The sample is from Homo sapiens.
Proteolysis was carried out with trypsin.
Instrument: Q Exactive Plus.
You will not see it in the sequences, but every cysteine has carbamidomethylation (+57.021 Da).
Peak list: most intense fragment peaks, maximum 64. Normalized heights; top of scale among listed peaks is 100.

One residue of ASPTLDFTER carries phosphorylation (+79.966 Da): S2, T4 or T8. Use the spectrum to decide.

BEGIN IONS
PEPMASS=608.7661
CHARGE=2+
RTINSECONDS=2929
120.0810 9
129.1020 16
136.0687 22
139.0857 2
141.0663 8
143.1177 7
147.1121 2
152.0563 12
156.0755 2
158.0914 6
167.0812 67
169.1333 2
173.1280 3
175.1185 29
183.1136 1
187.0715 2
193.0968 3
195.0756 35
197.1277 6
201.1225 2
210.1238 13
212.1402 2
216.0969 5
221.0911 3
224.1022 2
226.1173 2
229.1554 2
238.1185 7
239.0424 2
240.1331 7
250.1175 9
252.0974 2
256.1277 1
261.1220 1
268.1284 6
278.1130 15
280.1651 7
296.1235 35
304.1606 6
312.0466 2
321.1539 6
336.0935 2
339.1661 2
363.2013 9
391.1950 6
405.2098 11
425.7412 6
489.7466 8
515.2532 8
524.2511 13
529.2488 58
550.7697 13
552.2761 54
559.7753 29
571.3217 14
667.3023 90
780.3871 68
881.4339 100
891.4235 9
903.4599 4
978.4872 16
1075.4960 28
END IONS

The modified residue is S2: AS(+79.97)PTLDFTER. y8++ at 489.7466, y7 at 881.4339 and y8 at 978.4872 can be matched with the modification on S2, but not with it on T4. It is S2, and not T8, that fits y5 at 667.3023, y6 at 780.3871 and y7 at 881.4339.

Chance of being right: 0.99
Marked peaks:
immonium F: 120.0810
b2-H3PO4: 141.0663
y1-NH3: 158.0914
y1: 175.1185
b3-H3PO4: 238.1185
b2: 239.0424
y2: 304.1606
b3: 336.0935
b4-H3PO4: 339.1661
y3: 405.2098
y8++: 489.7466
y4: 552.2761
precursor-H3PO4++: 559.7753
y5: 667.3023
y6: 780.3871
y7: 881.4339
y8: 978.4872